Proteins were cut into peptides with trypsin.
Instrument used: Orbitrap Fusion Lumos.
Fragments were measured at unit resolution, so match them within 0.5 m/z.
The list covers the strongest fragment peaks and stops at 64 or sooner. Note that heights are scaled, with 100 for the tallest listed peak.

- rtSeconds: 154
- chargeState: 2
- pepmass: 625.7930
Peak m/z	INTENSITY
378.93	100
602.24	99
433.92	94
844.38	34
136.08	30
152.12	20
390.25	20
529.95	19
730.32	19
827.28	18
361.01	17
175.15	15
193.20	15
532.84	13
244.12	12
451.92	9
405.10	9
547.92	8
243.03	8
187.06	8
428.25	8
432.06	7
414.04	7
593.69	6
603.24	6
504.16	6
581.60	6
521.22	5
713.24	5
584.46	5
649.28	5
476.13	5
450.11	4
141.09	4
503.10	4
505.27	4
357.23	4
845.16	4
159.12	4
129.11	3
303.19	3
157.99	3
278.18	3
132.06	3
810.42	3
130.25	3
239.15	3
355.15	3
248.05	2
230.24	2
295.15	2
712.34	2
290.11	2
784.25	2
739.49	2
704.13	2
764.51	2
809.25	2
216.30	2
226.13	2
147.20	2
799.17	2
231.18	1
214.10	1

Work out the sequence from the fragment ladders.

The precursor has m/z 625.7930 and charge 2+, which gives a neutral mass of 1249.571 Da.

From the C-terminus, the y series, with water plus one proton (19.018) as its origin:
y1 175.15: +156.13 = R
y2 303.19: +128.04 = K/Q
y3 390.25: +87.06 = S
y4 505.27: +115.02 = D
y5 602.24: +96.97 = P
y6 730.32: +128.08 = K/Q
y7 844.38: +114.06 = N
How far from the last y ion to MH+? 406.20 = an unread stretch

b series, N-terminal residue first, counted from a proton (1.007):
b? 187.06: +186.05 = a gap, perhaps W, or A + D, or E + G, or S + V
b? 244.12: +57.06 = G
b? 521.22: +277.10 = a gap, perhaps N + Y
b? 649.28: +128.06 = K/Q

The complement of y 844.38 lies 163.09 from b 244.12: Y

Partial sequence: [186.05 Da]GYN(K/Q)PDS(K/Q)R.

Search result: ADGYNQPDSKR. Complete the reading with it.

186.05 = AD (calculated 186.064)
Peptide mass: 1249.569 Da (calculated).

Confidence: confident
Explained peaks: {"136.08": "immonium Y", "157.99": "y1-NH3", "159.12": "a2", "175.15": "y1", "187.06": "b2", "244.12": "b3", "303.19": "y2", "390.25": "y3", "503.10": "b5-H2O", "505.27": "y4", "521.22": "b5", "532.84": "y9(2+)", "602.24": "y5", "603.24": "y5 13C", "649.28": "b6", "712.34": "y6-H2O", "730.32": "y6", "844.38": "y7"}